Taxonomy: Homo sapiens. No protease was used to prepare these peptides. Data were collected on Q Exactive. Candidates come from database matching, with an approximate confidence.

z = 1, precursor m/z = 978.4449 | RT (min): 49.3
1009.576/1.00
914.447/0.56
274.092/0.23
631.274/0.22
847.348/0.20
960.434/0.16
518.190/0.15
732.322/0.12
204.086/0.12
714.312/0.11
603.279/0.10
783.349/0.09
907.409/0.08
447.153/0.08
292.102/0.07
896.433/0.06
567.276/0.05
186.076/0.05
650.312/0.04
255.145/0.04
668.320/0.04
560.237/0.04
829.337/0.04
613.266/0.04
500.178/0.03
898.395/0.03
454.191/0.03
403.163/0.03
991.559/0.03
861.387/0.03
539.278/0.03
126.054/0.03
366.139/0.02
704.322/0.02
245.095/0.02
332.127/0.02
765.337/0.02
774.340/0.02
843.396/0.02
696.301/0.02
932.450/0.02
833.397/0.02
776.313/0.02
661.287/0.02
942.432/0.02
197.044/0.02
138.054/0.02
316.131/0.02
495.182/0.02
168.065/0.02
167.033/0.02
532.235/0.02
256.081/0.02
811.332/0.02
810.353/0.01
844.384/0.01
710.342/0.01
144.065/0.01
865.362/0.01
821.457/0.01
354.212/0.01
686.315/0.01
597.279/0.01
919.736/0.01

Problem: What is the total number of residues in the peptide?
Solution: A total of 9 residues.

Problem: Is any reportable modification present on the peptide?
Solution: Reportable modification: yes; oxidation on M3.

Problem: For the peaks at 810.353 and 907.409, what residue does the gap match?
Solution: A residue mass of 97.053, that of proline (P), matches the observed gap of 97.056.

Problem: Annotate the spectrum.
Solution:
ion	m/z
y7	810.353
y8	907.409
b3	316.131
b4	403.163
b5	518.190
b6	631.274
b7	732.322
b8	847.348
b5-CH4SO	454.191
b5-H2O	500.178
b6-CH4SO	567.276
b6-H2O	613.266
b7-CH4SO	668.320
b7-H2O	714.312
b8-CH4SO	783.349
b8-H2O	829.337
a6	603.279
a7	704.322
precursor-CH4SO	914.447
precursor-H2O	960.434
internal-PM(ox)S	332.127
internal-PM(ox)SD	447.153
internal-PM(ox)SDL	560.237
internal-PM(ox)SDLT	661.287

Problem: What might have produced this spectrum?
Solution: APM(ox)SDLTDL (confidence 0.99)

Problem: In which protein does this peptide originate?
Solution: Proliferation marker protein Ki-67 (MKI67, P46013), residues 959 to 967.

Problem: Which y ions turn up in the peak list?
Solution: y7 and y8.